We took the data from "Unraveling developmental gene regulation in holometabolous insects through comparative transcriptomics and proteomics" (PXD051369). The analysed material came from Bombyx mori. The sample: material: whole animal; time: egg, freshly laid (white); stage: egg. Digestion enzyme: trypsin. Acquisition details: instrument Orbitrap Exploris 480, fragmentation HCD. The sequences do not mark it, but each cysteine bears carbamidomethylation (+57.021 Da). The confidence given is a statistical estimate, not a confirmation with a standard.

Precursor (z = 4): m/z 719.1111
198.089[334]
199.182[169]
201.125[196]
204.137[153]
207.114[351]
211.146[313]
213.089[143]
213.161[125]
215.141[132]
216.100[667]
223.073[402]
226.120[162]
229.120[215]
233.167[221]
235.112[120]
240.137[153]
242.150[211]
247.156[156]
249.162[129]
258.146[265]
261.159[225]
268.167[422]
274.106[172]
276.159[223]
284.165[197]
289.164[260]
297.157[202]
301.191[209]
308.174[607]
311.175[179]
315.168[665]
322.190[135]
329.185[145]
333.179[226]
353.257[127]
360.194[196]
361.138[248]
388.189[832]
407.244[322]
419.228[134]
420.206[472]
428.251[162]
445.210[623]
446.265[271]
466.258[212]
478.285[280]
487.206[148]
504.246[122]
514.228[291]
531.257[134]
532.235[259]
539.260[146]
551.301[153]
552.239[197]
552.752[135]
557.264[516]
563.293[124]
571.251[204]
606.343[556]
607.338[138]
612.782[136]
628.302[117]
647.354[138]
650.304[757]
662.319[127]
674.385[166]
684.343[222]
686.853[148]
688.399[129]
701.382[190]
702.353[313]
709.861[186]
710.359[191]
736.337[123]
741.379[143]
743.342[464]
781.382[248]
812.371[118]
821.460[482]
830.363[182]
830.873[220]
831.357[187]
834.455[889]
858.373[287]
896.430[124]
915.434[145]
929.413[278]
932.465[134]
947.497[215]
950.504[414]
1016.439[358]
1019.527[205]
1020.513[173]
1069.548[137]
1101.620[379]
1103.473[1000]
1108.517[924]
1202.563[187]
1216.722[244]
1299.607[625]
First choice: GHLVAQLDPLGISTGDPVSSADWHGGMR 0.99
Monoisotopic mass: 2872.3926 Da; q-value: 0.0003; Stretches of unproven order: G1-L3, L7-D8, S13-T14, G15-D16, G25-R28
Annotated peaks: 240.137 GIS-H2O internal, 258.146 GIS internal, 268.167 PLG internal, 274.106 TGD internal, 284.165 PVS internal, 308.174 b3+, 361.138 STGD internal, 407.244 b4+, 420.206 y4+, 466.258 b9++, 478.285 b5+, 551.301 b11++, 552.239 y10++, 557.264 y5+, 606.343 b6+, 650.304 y12++, 736.337 y14++, 743.342 y6+, 830.363 y16++, 834.455 b8+, 858.373 y7+, 915.434 y18++, 929.413 y8+, 1016.439 y9+, 1101.620 b11+, 1103.473 y10+, 1202.563 y11+, 1299.607 y12+